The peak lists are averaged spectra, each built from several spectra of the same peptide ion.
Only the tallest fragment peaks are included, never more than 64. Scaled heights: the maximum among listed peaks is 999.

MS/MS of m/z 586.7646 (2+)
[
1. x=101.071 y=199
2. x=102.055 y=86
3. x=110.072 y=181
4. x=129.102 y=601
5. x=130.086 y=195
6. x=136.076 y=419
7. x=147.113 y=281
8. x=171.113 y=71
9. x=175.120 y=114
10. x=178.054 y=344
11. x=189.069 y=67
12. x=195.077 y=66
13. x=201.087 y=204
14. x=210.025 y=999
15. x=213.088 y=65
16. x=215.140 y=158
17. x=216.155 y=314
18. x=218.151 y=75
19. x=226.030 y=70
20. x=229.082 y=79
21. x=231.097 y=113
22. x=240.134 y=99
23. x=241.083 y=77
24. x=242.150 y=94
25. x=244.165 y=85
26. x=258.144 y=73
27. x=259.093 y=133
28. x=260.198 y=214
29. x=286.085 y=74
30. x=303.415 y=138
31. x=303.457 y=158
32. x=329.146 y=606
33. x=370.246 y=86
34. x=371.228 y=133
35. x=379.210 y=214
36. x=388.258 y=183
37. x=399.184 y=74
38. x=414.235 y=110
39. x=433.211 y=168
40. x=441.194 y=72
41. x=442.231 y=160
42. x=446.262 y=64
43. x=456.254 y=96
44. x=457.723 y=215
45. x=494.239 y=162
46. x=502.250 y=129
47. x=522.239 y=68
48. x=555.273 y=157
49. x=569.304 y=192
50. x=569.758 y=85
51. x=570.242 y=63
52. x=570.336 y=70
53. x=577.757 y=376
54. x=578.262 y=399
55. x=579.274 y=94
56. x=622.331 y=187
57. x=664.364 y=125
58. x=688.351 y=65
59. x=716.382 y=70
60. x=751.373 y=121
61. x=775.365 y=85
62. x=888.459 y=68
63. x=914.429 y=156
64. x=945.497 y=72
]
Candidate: EEYEKDFGR, probability 0.99
Mods: none | Molecular formula: C51H73N13O19 | Calculated mass: 1171.5146 Da | Matched intensity: 26% | Backbone bonds with an ion: 7 of 8 | Order not fixed by the main ion series: F7-G8
Labelled peaks:
imm Y 136.076
parent-H2O²⁺ iso1 578.262
parent-H2O²⁺ 577.757
y7²⁺ 457.723
y3 379.210
y5 622.331
y4 494.239
y7 914.429
b2 259.093
y6 751.373
y1 175.120
a2 231.097
a1 102.055
b2-H2O 241.083
y8²⁺ 522.239

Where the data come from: Species sampled: Escherichia coli. Fragmentation type: HCD.